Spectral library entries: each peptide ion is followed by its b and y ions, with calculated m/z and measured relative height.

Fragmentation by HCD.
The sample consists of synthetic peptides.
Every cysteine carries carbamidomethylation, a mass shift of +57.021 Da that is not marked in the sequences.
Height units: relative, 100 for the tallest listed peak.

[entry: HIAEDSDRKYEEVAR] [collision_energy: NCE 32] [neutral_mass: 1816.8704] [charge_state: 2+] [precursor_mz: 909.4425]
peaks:
> [626.818,100] <y10++>
> [251.150,91] <b2+>
> [175.119,81] <y1+>
> [345.224,52] <y3+>
> [566.257,51] <b5+>
> [684.331,51] <y11++>
> [768.316,50] <b7+>
> [894.468,44] <y7+>
> [474.267,42] <y4+>
> [525.788,36] <y8++>
> [1050.569,33] <y8+>
> [1344.618,33] <b11+>
> [1252.628,29] <y10+>
> [784.371,22] <y13++>
> [322.187,17] <b3+>
> [822.387,17] <b14++>
> [840.913,17] <y14++>
> [1473.661,16] <b12+>
> [766.373,15] <y6+>
> [1643.766,13] <b14+>

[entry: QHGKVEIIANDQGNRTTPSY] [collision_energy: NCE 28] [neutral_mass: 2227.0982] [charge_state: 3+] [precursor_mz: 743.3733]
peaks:
> [366.166,100] <y3+>
> [895.427,40] <y8+>
> [1252.555,20] <y11+>
> [182.081,18] <y1+>
> [931.977,18] <b17++>
> [1023.485,18] <y9+>
> [1138.512,17] <y10+>
> [269.113,16] <y2+>
> [1323.592,15] <y12+>
> [266.125,8] <b2+>
> [396.722,7] <b7++>
> [467.214,7] <y4+>
> [792.436,7] <b7+>
> [603.317,5] <b11++>
> [838.405,5] <y7+>
> [453.264,4] <b8++>
> [679.352,4] <b6+>
> [724.362,4] <y6+>
> [976.557,4] <b9+>
> [323.146,3] <b3+>
> [488.782,3] <b9++>
> [512.246,3] <y9++>
> [626.781,3] <y11++>
> [1436.676,3] <y13+>
> [226.124,2] <b4++>
> [550.310,2] <b5+>
> [569.760,2] <y10++>
> [667.347,2] <b12++>
> [981.998,2] <y18++>
> [1024.019,2] <b19++>
> [1090.600,2] <b10+>
> [1205.627,2] <b11+>
> [451.241,1] <b4+>

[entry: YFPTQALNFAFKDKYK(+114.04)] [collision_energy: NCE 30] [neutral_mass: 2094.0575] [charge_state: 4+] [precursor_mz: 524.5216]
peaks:
> [729.891,100] <y11++>
> [595.649,76] <y14+++>
> [637.830,71] <y9++>
> [694.372,50] <y10++>
> [311.139,39] <b2+>
> [844.444,38] <y13++>
> [793.920,32] <y12++>
> [580.809,31] <y8++>
> [1013.541,26] <y7+>
> [261.156,24] <y1+>
> [507.274,24] <y7++>
> [795.436,24] <y5+>
> [942.504,24] <y6+>
> [667.341,21] <y4+>
> [708.335,19] <b6+>
> [424.219,16] <y2+>
> [552.314,15] <y3+>
> [471.756,8] <y6++>
> [509.239,7] <b4+>
> [1160.610,5] <y8+>
> [408.192,3] <b3+>
> [1274.653,3] <y9+>

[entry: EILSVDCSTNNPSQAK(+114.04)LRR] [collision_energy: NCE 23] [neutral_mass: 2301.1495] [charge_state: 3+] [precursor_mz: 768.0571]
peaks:
> [880.926,100] <y14++>
> [973.977,85] <y16++>
> [1030.519,47] <y17++>
> [930.461,37] <y15++>
> [823.413,23] <y13++>
> [243.134,21] <b2+>
> [743.398,13] <y12++>
> [356.218,8] <b3+>
> [699.882,5] <y11++>
> [443.250,4] <b4+>
> [535.315,3] <y8++>
> [649.358,3] <y10++>
> [592.336,2] <y9++>
> [657.345,1] <b6+>

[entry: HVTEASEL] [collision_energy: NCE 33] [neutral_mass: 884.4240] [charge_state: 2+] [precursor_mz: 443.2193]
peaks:
> [237.135,100] <b2+>
> [132.102,91] <y1+>
> [467.225,35] <b4+>
> [538.262,33] <b5+>
> [754.337,16] <b7+>
> [625.294,15] <b6+>
> [338.182,14] <b3+>

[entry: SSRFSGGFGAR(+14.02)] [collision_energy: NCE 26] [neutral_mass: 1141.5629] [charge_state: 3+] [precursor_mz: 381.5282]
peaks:
> [317.193,100] <y3+>
> [679.316,51] <b7+>
> [528.273,37] <y10++>
> [464.262,22] <y4+>
> [189.135,18] <y1+>
> [521.283,18] <y5+>
> [484.757,17] <y9++>
> [232.634,15] <y4++>
> [578.305,14] <y6+>
> [622.294,13] <b6+>
> [565.273,11] <b5+>
> [260.172,8] <y2+>
> [331.172,7] <b3+>
> [478.241,5] <b4+>
> [665.337,3] <y7+>
> [159.100,2] <y3++>
> [812.405,2] <y8+>
> [340.162,1] <b7++>